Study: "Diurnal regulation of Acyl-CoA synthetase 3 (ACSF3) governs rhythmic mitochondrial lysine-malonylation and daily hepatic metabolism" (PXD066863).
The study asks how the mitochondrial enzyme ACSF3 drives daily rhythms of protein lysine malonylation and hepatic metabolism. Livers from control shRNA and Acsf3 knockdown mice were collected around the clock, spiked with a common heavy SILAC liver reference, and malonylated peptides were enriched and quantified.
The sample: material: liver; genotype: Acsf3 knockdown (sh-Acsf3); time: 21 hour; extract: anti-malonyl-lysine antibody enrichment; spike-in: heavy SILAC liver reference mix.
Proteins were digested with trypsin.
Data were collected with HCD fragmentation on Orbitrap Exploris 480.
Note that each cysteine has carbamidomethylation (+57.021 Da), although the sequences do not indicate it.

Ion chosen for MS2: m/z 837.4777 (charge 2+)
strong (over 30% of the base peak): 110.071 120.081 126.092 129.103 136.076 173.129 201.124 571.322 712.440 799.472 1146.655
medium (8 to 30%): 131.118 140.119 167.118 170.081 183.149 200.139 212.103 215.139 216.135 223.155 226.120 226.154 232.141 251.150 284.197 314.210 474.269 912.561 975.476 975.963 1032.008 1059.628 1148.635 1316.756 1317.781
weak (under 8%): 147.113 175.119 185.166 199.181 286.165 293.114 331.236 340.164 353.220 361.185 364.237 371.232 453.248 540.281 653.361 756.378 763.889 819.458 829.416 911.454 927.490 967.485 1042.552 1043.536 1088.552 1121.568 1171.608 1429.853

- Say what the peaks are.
  y1 +K 147.11, y6 712.44, y7 +S 799.47, y8 +L 912.56, y9 +F 1059.63, y10 +S 1146.66, b2 +TV 201.12, b3 +L 314.21, y1-H2O 129.10, b9-NH3 1042.55, a2 173.13, internal PNQ 340.16, internal PNQI 453.25, imm. F 120.08

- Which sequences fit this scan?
  1. TVLK[Malonyl]SFLSPNQILK (0.99)

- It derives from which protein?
  ATP synthase peripheral stalk subunit OSCP, mitochondrial (Atp5po, Q9DB20), residues 159 to 172.

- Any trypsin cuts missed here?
  None were missed.

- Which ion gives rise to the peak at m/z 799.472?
  At m/z 799.472 the ion is y7, which denotes the last 7 residues (SPNQILK), charge 1+.